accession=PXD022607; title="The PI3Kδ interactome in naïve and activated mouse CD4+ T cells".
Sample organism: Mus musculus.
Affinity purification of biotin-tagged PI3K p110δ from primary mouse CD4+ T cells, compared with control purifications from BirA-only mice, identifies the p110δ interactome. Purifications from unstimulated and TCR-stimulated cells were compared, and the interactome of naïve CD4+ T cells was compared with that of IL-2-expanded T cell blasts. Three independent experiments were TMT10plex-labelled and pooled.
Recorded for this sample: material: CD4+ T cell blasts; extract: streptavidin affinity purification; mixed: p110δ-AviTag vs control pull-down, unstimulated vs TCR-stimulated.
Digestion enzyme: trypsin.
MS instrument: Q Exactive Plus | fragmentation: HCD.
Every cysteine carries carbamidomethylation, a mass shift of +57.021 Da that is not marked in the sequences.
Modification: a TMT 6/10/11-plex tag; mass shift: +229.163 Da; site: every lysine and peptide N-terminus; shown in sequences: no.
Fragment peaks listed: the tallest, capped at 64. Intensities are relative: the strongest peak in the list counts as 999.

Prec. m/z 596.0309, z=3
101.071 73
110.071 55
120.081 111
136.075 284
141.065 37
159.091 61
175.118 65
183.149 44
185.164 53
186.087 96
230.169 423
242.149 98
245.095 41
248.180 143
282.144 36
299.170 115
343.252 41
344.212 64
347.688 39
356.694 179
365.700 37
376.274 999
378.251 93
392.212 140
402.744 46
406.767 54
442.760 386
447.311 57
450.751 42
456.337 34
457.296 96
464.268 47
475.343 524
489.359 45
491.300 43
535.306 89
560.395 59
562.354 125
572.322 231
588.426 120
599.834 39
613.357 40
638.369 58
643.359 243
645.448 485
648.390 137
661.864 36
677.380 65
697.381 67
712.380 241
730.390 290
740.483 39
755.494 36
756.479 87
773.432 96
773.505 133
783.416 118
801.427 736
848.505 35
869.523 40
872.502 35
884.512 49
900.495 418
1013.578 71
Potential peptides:
1. NLDASAVIQGLVK, 0.99
Modified residues: only the fixed ones; Chemical formula: C74[13C]8H142N18[15N]2O23; Calculated mass: 1785.0766 Da; Bonds covered: 12 of 12; Protein match: WD repeat-containing protein 75 (Wdr75, Q3U821); Protein positions: 319-331; Observed mass: 1785.071 Da
Fragment ions: 101.071 -> imm(Q) | 186.087 -> internal-QG | 230.169 -> cleaved tag | 242.149 -> internal-IQ | 299.170 -> internal-IQG | 344.212 -> b1 | 376.274 -> y1 | 457.296 -> b2 | 475.343 -> y2 | 572.322 -> b3 | 588.426 -> y3 | 643.359 -> b4 | 645.448 -> y4 | 712.380 -> b5-18 | 730.390 -> b5 | 756.479 -> y5-17 | 773.432 -> a6 | 773.505 -> y5 | 783.416 -> b6-18 | 801.427 -> b6 | 872.502 -> a7 | 900.495 -> b7 | 1013.578 -> b8